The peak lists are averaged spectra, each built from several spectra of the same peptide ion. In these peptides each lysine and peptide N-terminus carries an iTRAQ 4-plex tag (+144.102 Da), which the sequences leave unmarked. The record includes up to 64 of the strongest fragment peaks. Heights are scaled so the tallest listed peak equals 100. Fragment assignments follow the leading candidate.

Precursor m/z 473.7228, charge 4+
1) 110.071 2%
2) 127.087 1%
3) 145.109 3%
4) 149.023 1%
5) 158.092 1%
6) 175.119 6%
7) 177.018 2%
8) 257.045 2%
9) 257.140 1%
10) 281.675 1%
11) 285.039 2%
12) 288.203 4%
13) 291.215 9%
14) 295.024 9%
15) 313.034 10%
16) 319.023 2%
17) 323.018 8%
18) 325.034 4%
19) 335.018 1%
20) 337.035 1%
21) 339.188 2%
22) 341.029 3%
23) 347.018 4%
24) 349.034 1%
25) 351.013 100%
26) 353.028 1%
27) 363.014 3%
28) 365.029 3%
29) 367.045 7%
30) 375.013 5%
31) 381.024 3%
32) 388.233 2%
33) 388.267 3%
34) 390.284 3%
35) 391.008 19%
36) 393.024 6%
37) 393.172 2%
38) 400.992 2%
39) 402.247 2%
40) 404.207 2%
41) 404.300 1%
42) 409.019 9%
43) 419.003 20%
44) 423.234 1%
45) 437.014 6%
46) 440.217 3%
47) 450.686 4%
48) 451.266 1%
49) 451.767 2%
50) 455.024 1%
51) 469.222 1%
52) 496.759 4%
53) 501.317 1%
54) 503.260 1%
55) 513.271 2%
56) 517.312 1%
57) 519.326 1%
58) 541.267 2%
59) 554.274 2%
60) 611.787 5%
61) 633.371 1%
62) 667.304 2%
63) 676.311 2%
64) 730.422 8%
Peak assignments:
ion	m/z
imm(H)	110.071
whole tag	145.109
y1-NH3	158.092
y1	175.119
y3(2+)	281.675
y4(2+)	339.188
b5(2+)	393.172
b2	404.207
y6(2+)	440.217
b6(2+)	450.686
prec-H2O(4+)	469.222
y7(2+)	496.759
a3	513.271
b3	541.267
y8(2+)	554.274
y9(2+)	611.787
y10-H2O(2+)	667.304
y10(2+)	676.311
Rank 1: MQHEDDLSDDKDR
Confidence: 90%
Other possibilities: none found
Molecular formula: C70[13C]6H122N22[15N]2O30S
Monoisotopic mass: 1890.8621 Da
Cleavages seen: 9 of 12
Order not shown by the fragments: M1-Q2, S8-D9, K11-D12

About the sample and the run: The sample comes from Plasmodium falciparum. Peptide fragmentation: HCD.